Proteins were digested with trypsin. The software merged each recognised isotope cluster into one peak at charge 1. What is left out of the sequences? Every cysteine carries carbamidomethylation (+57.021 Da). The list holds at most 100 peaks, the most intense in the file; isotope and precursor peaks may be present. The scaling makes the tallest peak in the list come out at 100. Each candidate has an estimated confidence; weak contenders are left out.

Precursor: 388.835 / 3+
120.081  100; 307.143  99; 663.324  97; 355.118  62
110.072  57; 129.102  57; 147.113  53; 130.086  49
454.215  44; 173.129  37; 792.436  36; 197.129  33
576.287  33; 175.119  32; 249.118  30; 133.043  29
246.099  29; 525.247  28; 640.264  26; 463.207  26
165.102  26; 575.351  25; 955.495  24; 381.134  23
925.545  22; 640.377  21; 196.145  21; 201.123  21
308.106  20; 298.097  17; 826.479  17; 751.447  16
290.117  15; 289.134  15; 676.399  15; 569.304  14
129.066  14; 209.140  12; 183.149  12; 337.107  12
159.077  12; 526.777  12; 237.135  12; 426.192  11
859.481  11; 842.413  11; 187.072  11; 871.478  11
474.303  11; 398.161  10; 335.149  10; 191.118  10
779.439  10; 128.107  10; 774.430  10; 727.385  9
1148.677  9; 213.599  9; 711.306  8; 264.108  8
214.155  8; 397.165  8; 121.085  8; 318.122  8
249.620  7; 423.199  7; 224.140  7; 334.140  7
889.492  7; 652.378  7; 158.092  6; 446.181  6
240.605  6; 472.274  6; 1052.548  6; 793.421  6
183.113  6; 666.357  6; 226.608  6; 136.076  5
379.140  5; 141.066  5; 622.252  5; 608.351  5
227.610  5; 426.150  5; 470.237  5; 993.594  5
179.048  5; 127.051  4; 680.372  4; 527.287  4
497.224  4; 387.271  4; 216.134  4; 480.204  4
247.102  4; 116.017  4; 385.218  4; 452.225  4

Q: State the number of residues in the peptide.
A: 10 residues long.

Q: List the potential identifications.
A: GCHVADAFCK, firm, 99%

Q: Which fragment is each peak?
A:
110.072: imm. H
120.081: imm. F
121.085: imm. F isotope
129.102: y1-H2O
130.086: y1-NH3
133.043: imm. C(cam)
147.113: y1
289.134: y2-H2O
290.117: y2-NH3
307.143: y2
334.140: internal DAF
337.107: b3-H2O
355.118: b3
379.140: internal AFC
397.165: internal CHV
423.199: internal HVAD
454.215: y3
525.247: y4
622.252: b6-H2O
640.264: y5
711.306: y6

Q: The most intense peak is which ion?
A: The peak at m/z 120.081 is assigned to imm. F, which represents the immonium ion of phenylalanine.